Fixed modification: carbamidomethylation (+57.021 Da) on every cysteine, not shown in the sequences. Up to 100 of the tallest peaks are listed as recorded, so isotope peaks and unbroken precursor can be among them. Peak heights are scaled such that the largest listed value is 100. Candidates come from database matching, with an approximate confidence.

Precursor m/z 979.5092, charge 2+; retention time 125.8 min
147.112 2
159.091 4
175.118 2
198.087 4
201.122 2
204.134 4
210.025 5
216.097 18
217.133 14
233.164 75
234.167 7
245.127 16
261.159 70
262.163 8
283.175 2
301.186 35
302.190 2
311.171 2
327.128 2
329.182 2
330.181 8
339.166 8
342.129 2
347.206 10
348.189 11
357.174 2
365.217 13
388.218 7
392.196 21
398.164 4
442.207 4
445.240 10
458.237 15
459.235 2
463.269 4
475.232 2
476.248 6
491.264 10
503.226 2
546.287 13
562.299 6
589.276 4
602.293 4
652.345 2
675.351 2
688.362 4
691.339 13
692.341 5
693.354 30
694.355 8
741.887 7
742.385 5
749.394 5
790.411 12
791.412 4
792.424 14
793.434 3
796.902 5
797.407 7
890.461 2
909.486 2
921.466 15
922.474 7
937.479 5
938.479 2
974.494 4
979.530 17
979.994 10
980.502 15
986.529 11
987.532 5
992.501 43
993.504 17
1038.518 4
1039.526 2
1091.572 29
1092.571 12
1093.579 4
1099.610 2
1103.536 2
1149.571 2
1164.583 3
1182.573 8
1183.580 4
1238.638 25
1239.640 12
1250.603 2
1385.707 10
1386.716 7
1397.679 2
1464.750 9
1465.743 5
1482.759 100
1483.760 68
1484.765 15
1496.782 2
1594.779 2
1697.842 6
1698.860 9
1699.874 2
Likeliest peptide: FLSQPFFVAEVFTGSPGK
Assignment confidence: almost certain, 99%
Formula: C95H136N20O25
Error: +2.7 ppm
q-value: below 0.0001
Source protein: ATP synthase subunit beta (atpD, Q9HT20)
Residues: 398-415
Organism: Pseudomonas aeruginosa
Precursor neutral mass: 1957.004 Da
Residues the ladder does not order: F1-L2
Fragment assignments:
  1482.759 y14
  233.164 a2
  261.159 b2
  1483.760 y14 13C
  992.501 y10
  301.186 y3
  693.354 y7
  1091.572 y11
  1238.638 y12
  392.196 int(PFF)
  216.097 int(SQ)
  993.504 y10 13C
  245.127 int(PF)
  921.466 y9
  458.237 b4-H2O
  1484.765 y14 13C2
  792.424 y8
  217.133 int(PF-CO)
  691.339 int(PFFVAE)
  546.287 y6
  1239.640 y12 13C
  1092.571 y11 13C
  348.189 b3
  491.264 int(PFFV)
  445.240 y5
  1385.707 y13
  1464.750 y14-H2O
  694.355 y7 13C
  330.181 b3-H2O
  262.163 b2 13C
  797.407 y15-H2O^2 13C
  388.218 y4
  922.474 y9 13C
  741.887 y14^2
  1386.716 y13 13C
  234.167 a2 13C
  1697.842 y16
  476.248 b4
  562.299 int(PFFVA)
  796.902 y15-H2O^2
  692.341 int(PFFVAE) 13C
  742.385 y14^2 13C
  1465.743 y14-H2O 13C
  204.134 y2
  1093.579 y11 13C2
  198.087 int(SQ-H2O)
  974.494 y10-H2O
  793.434 y8 13C
  302.190 y3 13C
  675.351 y7-H2O
  329.182 int(LSQ)
  283.175 y3-H2O
  311.171 int(LSQ-H2O)
  201.122 int(LS)
  147.112 y1

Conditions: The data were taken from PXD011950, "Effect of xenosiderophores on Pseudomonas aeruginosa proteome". This one is from Pseudomonas aeruginosa PAO1. The study asks how Pseudomonas aeruginosa changes its proteome when it senses siderophores made by other microbes (xenosiderophores). PAO1 was grown under iron starvation with or without different xenosiderophores, and cell lysates were analysed by shotgun proteomics in biological triplicates. Experimental condition: strain: PAO1; material: cell lysate; medium: iron-starvation medium. Cleavage enzyme: trypsin. The spectra were recorded on Q Exactive.